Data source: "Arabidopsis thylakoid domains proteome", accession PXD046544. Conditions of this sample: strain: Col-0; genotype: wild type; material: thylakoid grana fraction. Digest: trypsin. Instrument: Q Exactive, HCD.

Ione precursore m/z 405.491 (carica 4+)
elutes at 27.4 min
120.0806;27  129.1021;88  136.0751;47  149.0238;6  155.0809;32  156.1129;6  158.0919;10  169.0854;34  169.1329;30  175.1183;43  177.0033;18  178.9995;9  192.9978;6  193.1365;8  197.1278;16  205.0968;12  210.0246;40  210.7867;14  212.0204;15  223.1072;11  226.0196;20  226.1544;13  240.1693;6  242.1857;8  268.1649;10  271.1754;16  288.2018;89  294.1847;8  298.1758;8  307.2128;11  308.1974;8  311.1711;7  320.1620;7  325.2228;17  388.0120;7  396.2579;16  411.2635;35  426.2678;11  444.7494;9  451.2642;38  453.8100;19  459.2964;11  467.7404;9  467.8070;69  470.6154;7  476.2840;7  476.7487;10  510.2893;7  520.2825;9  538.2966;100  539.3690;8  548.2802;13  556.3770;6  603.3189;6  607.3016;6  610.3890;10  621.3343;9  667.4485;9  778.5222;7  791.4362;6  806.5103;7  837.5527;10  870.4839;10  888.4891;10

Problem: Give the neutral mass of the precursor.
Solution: Multiplying (m/z − 1.00728) by 4 gives a neutral mass of 1617.935 Da.

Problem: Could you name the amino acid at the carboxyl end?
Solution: R, arginine.

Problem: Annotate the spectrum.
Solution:
y1	175.1183
y2	288.2018
y3	451.2642
y4	538.2966
y8++	476.7487
b2	226.1544
b3	325.2228
b4	426.2678
b6	667.4485
b8++	411.2635
b9++	467.8070
y1-NH3	158.0919
y2-NH3	271.1754
y4-H2O	520.2825
y5-CH4SO	621.3343
y7-CH4SO	791.4362
y8-CH4SO	888.4891
y8-CH4SO++	444.7494
y8-H2O++	467.7404
b3-H2O	307.2128
b3-NH3	308.1974
b9-NH3++	459.2964
int. PG	155.0809
int. PV-CO	169.1329
int. PV	197.1278
int. LK	242.1857
int. PGI	268.1649
int. PVT	298.1758
int. LKPG	396.2579
imm Y	136.0751

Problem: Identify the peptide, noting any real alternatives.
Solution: KPVTLKPGIM[Oxidation]SYLR
Estimated probability: 90%
Lower-ranked matches: nothing close

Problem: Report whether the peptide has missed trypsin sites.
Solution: The peptide contains none.

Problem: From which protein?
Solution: Photosynthetic NDH subunit of subcomplex B 2, chloroplastic (PNSB2, Q94AQ8), residues 173 to 186; the same sequence is also encoded elsewhere (other genes: 2).

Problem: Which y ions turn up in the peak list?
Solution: y1, y2, y3, y4 and y8.

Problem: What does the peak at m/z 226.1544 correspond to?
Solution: The signal at m/z 226.1544 is annotated b2: the first 2 residues (KP), charge 1+.